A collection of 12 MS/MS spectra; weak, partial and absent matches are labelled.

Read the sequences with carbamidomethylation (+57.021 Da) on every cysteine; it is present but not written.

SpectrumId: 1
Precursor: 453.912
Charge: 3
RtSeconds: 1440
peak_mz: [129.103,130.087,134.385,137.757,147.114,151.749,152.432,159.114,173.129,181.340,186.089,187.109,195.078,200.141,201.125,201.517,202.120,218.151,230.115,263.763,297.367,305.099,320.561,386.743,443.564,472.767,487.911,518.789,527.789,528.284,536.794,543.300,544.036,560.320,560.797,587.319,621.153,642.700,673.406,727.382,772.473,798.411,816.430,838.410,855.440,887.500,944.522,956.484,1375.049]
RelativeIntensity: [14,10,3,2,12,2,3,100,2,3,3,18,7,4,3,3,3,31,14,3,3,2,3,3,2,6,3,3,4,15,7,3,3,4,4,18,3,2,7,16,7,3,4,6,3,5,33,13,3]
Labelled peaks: 129.103: y1-H2O; 130.087: y1-NH3; 147.114: y1; 159.114: a2; 186.089: internal QG; 187.109: b2; 200.141: y2-H2O; 201.125: y2-NH3; 202.120: internal TQ-CO; 218.151: y2; 230.115: internal TQ; 386.743: y7^2+; 472.767: y9^2+; 527.789: y10-H2O^2+; 528.284: y10-NH3^2+; 536.794: y10^2+; 560.320: y5; 587.319: y11^2+; 673.406: y6; 772.473: y7; 887.500: y8; 944.522: y9
Peptide: SVTQGDVIRADAK
Match confidence: 99%
Monoisotopic mass: 1358.7154 Da; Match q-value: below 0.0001; Species: Trichoplusia ni

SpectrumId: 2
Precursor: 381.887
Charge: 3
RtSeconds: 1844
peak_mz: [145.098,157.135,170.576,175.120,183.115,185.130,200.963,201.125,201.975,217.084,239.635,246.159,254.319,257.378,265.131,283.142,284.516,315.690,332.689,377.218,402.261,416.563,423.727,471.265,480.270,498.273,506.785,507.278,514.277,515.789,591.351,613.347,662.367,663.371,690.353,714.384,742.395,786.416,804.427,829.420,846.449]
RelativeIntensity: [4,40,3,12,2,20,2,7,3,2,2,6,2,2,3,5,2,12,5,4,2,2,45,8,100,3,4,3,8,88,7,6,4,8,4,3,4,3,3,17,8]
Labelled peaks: 157.135: a2; 175.120: y1; 183.115: internal LS-H2O; 185.130: b2; 201.125: internal LS; 217.084: internal SE; 246.159: y2; 315.690: y5^2+; 402.261: y3; 423.727: y7^2+; 471.265: y8-H2O^2+; 480.270: y8^2+; 506.785: y9-H2O^2+; 507.278: y9-NH3^2+; 514.277: y4-NH3; 515.789: y9^2+; 613.347: y5-NH3; 829.420: y7-NH3; 846.449: y7
Peptide: LALSEVERAR
Match confidence: 99%
Monoisotopic mass: 1142.6408 Da; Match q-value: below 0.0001; Species: Trichoplusia ni

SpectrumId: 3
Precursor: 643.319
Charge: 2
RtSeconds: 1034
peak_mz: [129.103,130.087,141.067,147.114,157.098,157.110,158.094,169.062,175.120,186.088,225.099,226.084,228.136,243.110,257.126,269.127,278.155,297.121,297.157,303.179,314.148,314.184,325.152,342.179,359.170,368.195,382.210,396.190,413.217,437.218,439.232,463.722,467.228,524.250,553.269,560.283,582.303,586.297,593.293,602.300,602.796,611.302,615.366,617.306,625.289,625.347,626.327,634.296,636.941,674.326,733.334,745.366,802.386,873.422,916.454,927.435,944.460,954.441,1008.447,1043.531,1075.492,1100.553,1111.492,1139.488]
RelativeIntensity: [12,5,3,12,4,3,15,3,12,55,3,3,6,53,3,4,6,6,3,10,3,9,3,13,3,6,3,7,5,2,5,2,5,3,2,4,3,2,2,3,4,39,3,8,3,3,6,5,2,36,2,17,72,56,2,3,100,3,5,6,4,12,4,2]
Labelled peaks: 129.103: internal GV-CO; 157.098: internal GV; 157.110: y1-H2O; 158.094: a2; 169.062: b2-NH3; 175.120: y1; 186.088: b2; 225.099: b3-H2O; 226.084: b3-NH3; 228.136: internal AGV; 243.110: b3; 257.126: internal AGAG; 303.179: y3; 314.184: a4; 325.152: b4-NH3; 342.179: b4; 396.190: b5-NH3; 413.217: b5; 437.218: y11^2+; 467.228: b6-NH3; 524.250: b7-NH3; 560.283: y6; 586.297: y15^2+; 617.306: y7; 674.326: y8; 745.366: y9; 802.386: y10; 873.422: y11; 927.435: y12-NH3; 944.460: y12; 1043.531: y13; 1100.553: y14
Peptide: NAGVAAGAGGGAEGAR
Match confidence: 99%
Monoisotopic mass: 1284.6171 Da; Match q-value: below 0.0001; Species: Trichoplusia ni

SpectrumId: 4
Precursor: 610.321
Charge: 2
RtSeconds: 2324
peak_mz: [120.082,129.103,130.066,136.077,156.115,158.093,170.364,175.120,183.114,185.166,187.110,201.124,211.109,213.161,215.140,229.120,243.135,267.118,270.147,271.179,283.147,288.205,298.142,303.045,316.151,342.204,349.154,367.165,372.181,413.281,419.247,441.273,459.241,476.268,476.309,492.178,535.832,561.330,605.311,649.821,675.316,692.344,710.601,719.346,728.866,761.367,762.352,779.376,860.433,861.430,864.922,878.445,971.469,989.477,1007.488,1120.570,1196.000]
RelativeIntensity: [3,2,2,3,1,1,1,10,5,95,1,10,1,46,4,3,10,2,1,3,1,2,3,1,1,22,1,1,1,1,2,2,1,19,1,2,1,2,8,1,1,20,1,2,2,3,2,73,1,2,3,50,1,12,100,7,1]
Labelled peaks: 158.093: y1-NH3; 175.120: y1; 185.166: a2; 187.110: internal VS; 201.124: internal EV-CO; 211.109: internal EV-H2O; 213.161: b2; 215.140: internal IE-CO; 229.120: internal EV; 243.135: internal IE; 271.179: y2-NH3; 288.205: y2; 298.142: internal EVS-H2O; 316.151: internal EVS; 342.204: b3; 413.281: a4; 419.247: y3; 441.273: b4; 459.241: y4-NH3; 476.268: y4; 605.311: y5; 675.316: y6-NH3; 692.344: y6; 761.367: y7-H2O; 762.352: y7-NH3; 779.376: y7; 860.433: y8-H2O; 878.445: y8; 989.477: y9-H2O; 1007.488: y9; 1120.570: y10
Peptide: VIEVSSEGMLR
Match confidence: 99%
Monoisotopic mass: 1218.6278 Da; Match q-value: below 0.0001; Species: Trichoplusia ni

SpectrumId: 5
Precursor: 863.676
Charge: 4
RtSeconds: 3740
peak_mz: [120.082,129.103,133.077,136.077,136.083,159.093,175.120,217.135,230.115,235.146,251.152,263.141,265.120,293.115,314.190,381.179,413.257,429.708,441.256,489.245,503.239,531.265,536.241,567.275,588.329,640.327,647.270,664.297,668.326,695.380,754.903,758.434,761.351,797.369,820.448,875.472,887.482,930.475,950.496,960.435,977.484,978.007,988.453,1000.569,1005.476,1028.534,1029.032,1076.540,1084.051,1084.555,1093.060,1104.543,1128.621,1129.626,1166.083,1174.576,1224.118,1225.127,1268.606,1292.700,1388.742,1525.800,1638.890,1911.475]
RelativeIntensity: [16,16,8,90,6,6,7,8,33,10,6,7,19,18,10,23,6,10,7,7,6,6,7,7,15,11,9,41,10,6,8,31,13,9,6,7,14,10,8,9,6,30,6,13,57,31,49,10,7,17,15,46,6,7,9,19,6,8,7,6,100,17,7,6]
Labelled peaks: 120.082: Imm-F; 136.077: Imm-Y; 159.093: Imm-W; 175.120: y1; 235.146: internal VY-CO; 251.152: internal LH; 263.141: internal VY; 265.120: internal YE-CO; 293.115: internal YE; 381.179: b6^2+; 429.708: b7^2+; 441.256: internal PPFV; 503.239: b8^2+; 536.241: b4; 588.329: y4; 647.270: b5-NH3; 664.297: b5; 758.434: y6; 761.351: b6; 875.472: y14-NH3^2+; 887.482: y7; 977.484: a8; 978.007: y16^2+; 988.453: b8-NH3; 1000.569: y8; 1005.476: b8; 1028.534: y17^2+; 1029.032: y17^2+ M+1; 1084.051: y18-H2O^2+; 1084.555: y18-NH3^2+; 1093.060: y18^2+; 1104.543: b9; 1128.621: y9; 1129.626: y9 M+1; 1166.083: y19-NH3^2+; 1174.576: y19^2+; 1224.118: y20^2+; 1388.742: y11; 1525.800: y12; 1638.890: y13
Peptide: KYEDQPPFVYETGMQLHPYQLEGLNWLR
Match confidence: 99%
Monoisotopic mass: 3450.6707 Da; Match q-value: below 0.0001; Species: Trichoplusia ni

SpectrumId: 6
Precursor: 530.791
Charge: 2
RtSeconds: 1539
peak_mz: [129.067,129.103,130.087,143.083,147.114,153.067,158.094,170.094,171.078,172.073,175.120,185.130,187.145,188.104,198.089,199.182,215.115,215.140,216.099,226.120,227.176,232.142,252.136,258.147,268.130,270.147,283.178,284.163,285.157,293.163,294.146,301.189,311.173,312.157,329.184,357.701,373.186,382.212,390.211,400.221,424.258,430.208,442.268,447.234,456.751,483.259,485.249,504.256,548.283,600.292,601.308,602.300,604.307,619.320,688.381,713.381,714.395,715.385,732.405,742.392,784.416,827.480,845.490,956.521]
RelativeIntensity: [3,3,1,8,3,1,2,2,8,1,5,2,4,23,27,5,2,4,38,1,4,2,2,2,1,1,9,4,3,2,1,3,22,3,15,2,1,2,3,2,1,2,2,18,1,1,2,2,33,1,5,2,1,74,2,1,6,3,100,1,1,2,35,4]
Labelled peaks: 158.094: y1-NH3; 175.120: y1; 185.130: internal LA; 187.145: internal TI-CO; 188.104: a2; 198.089: b2-H2O; 199.182: internal IL-CO; 215.115: y2-NH3; 215.140: internal TI; 216.099: b2; 227.176: internal IL; 232.142: y2; 301.189: a3; 311.173: b3-H2O; 312.157: b3-NH3; 329.184: b3; 357.701: y8-H2O^2+; 373.186: y4-NH3; 390.211: y4; 424.258: b4-H2O; 430.208: y5-NH3; 442.268: b4; 447.234: y5; 548.283: y6; 601.308: y7-H2O; 619.320: y7; 714.395: y8-H2O; 715.385: y8-NH3; 732.405: y8; 827.480: y9-H2O; 845.490: y9
Peptide: NTILATGGTGR
Match confidence: 99%
Monoisotopic mass: 1059.5673 Da; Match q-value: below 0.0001

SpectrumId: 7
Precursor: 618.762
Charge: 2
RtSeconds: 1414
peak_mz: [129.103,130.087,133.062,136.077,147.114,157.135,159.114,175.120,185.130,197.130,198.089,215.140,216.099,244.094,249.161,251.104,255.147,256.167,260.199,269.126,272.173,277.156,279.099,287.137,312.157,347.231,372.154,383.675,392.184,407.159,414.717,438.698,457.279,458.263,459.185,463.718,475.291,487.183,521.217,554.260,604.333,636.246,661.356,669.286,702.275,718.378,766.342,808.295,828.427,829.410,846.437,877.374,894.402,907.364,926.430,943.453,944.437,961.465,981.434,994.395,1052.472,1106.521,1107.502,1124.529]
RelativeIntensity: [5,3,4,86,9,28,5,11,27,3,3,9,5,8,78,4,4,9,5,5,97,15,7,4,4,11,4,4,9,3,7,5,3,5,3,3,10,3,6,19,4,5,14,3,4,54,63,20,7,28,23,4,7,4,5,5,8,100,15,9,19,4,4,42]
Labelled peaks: 175.120: y1; 215.140: a2; 287.137: y2-NH3; 312.157: b3-H2O; 521.217: y4; 636.246: y5; 808.295: y7; 907.364: y8; 994.395: y9
Peptide: ELSVGDDGCER
Match confidence: 90%
Monoisotopic mass: 1235.5088 Da; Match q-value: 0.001; Species: Trichoplusia ni

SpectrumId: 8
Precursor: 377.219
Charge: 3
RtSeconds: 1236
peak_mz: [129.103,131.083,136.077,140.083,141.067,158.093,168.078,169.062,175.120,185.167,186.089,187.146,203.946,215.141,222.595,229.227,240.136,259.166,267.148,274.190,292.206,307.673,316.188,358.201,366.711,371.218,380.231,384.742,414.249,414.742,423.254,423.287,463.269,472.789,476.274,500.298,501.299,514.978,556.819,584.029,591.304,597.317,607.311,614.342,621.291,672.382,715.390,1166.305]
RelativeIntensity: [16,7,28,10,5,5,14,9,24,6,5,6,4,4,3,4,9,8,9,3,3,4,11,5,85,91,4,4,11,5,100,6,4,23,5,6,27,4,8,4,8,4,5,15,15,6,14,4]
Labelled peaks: 158.093: a2; 168.078: b2-H2O; 169.062: b2-NH3; 175.120: y1; 186.089: b2; 187.146: internal LT-CO; 215.141: internal LT; 259.166: y4^2+; 267.148: b3-H2O; 274.190: y2; 307.673: y5-NH3^2+; 316.188: y5^2+; 358.201: y6-NH3^2+; 366.711: y6^2+; 371.218: parent-H2O^3+; 380.231: b4-H2O; 414.249: y7-H2O^2+; 414.742: y7-NH3^2+; 423.254: y7^2+; 472.789: y8^2+; 500.298: y4-NH3; 501.299: y9^2+; 614.342: y5-NH3; 715.390: y6-NH3
Peptide: QGVLTNSRVR
Match confidence: 99%
Monoisotopic mass: 1128.6364 Da; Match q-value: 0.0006; Species: Trichoplusia ni

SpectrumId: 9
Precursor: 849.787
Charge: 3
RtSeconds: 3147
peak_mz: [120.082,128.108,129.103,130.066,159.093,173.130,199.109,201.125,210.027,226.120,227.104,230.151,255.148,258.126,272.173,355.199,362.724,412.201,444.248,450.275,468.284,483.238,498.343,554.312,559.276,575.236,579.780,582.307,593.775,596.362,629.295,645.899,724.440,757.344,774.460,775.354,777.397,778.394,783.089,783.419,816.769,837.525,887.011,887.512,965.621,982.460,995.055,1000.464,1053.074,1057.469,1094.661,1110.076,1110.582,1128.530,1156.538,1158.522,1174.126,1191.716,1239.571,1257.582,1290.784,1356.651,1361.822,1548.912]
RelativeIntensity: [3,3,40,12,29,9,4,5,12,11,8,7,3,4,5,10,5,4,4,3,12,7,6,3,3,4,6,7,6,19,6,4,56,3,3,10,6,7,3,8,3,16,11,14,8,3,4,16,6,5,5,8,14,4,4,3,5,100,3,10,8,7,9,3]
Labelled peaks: 159.093: Imm-W; 173.130: a2; 199.109: internal EP-CO; 201.125: b2; 226.120: internal PQ; 227.104: internal EP; 230.151: internal TK; 255.148: y2-NH3; 258.126: internal WA; 272.173: y2; 355.199: internal PEK; 362.724: y6^2+; 412.201: internal PQW; 444.248: b4; 468.284: internal PEKL; 483.238: internal PQWA; 498.343: y4; 559.276: b5; 582.307: internal PQWAV; 593.775: b10^2+; 596.362: y10^2+; 629.295: b11^2+; 645.899: y11^2+; 724.440: y6; 757.344: b7-H2O; 774.460: y13^2+; 775.354: b7; 783.089: y20^3+; 816.769: y21^3+; 837.525: y7; 887.011: y15^2+; 887.512: y15^2+ M+1; 965.621: y8; 982.460: b9-H2O; 995.055: y17^2+; 1000.464: b9; 1094.661: y9; 1110.076: y19^2+; 1110.582: y19^2+ M+1; 1174.126: y20^2+; 1191.716: y10; 1239.571: b11-H2O; 1257.582: b11; 1290.784: y11; 1356.651: b12; 1361.822: y12
Peptide: VTKDDSEPQWAVPEKLPEIIPR
Match confidence: 99%
Monoisotopic mass: 2546.3381 Da; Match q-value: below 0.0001; Species: Trichoplusia ni

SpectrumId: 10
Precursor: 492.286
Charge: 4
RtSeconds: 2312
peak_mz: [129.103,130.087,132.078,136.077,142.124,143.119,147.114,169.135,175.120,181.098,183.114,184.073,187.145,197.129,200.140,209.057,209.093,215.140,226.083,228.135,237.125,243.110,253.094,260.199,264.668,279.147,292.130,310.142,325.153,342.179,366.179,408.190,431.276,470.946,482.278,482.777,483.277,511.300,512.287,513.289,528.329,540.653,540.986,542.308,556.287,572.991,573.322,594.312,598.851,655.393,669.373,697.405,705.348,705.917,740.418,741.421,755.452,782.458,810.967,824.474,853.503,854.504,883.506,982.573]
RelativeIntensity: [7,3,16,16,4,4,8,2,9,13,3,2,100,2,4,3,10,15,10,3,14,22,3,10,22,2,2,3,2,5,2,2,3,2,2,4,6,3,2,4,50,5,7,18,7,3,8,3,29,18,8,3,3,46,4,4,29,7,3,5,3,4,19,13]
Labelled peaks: 175.120: y1; 187.145: a2; 197.129: b2-H2O; 200.140: internal IN-CO; 215.140: b2; 228.135: internal IN; 243.110: internal NQ; 264.668: y4^2+; 342.179: internal NQV; 431.276: y3; 470.946: y13^3+; 511.300: y4-NH3; 528.329: y4; 542.308: y10^2+; 598.851: y11^2+; 655.393: y12^2+; 697.405: y13-NH3^2+; 705.917: y13^2+; 755.452: y14^2+; 810.967: y15-NH3^2+
Peptide: TINQVTLLGRVGADPQKR
Match confidence: 99%
Monoisotopic mass: 1965.1120 Da; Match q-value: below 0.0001; Species: Trichoplusia ni

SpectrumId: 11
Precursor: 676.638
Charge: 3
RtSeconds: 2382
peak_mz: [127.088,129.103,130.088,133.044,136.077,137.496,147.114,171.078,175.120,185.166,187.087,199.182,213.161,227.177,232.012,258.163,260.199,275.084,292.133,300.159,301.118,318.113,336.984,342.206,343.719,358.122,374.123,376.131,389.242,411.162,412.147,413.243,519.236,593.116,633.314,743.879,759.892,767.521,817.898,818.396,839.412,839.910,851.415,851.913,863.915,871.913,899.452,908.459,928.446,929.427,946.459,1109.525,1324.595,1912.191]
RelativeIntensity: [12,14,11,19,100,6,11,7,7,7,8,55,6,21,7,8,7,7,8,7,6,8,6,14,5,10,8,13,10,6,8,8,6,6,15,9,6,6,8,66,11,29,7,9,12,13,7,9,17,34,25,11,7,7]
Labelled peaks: 129.103: y1-H2O; 130.088: y1-NH3; 133.044: Imm-C(cam); 136.077: Imm-Y; 147.114: y1; 199.182: a2; 227.177: b2; 260.199: y2; 275.084: internal CN; 292.133: internal YQ; 300.159: internal LDA; 301.118: internal GQD; 318.113: internal DAM; 342.206: b3; 358.122: internal CNT-H2O; 374.123: internal DEE; 376.131: internal CNT; 389.242: y3; 413.243: b4; 633.314: y5; 818.396: y7; 928.446: y8-H2O; 929.427: y8-NH3; 946.459: y8; 1109.525: y9
Peptide: LLDAMCNTYQGQDEEIK
Match confidence: 99%
Monoisotopic mass: 2026.8976 Da; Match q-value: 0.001; Species: Trichoplusia ni

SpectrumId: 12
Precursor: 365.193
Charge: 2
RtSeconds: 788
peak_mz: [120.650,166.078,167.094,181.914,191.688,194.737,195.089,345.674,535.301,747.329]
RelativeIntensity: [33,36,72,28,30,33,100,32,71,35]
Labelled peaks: 167.094: a2; 195.089: b2; 535.301: y5
Peptide: GHFAAAR
Match confidence: 60%

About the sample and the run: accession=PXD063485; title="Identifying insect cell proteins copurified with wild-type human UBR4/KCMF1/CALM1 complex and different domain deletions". The sample was sourced from Trichoplusia ni. Experimental condition: strain: High Five cells; material: purified recombinant human UBR4/KCMF1/CALM1 complex with copurified insect proteins; extract: HisTrap affinity and size-exclusion purification. The digesting enzyme was trypsin. MS instrument: Orbitrap Exploris 480 | fragmentation: HCD.